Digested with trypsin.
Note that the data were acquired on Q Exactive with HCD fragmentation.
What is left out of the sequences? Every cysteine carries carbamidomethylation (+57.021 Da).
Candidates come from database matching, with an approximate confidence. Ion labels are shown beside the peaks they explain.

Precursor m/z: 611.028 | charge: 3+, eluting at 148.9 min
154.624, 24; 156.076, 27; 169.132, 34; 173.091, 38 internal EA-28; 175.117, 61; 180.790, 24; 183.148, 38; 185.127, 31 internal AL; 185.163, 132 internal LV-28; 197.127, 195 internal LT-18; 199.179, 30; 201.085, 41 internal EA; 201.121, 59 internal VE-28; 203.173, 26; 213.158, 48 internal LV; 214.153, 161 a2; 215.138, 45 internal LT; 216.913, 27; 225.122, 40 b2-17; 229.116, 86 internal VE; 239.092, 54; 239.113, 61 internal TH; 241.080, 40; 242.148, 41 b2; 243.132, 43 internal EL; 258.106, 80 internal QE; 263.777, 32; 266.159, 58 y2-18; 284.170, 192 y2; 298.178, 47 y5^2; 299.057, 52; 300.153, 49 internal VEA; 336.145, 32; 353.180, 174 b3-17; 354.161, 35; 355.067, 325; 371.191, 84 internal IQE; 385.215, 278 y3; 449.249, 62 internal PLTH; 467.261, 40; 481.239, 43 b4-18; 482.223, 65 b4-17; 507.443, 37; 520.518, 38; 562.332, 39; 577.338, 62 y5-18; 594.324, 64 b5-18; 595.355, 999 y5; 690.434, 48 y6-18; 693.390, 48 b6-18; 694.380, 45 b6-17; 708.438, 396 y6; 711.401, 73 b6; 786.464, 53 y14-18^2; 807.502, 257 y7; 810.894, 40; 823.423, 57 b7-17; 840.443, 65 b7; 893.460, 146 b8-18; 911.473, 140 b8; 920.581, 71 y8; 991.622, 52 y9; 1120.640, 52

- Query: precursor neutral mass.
  1830.062 Da, the result of (m/z minus 1.00728) times 3.

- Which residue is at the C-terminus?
  The residue is lysine (K).

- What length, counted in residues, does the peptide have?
  It has 16 residues.

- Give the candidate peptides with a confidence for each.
  QIQELVEALVLPLTHK, high

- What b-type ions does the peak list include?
  b2, b6, b7 and b8.

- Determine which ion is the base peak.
  m/z 595.355 corresponds to y5, i.e. the last 5 residues (PLTHK), charge 1+.

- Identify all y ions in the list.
  y2, y3, y5, y6, y7, y8 and y9.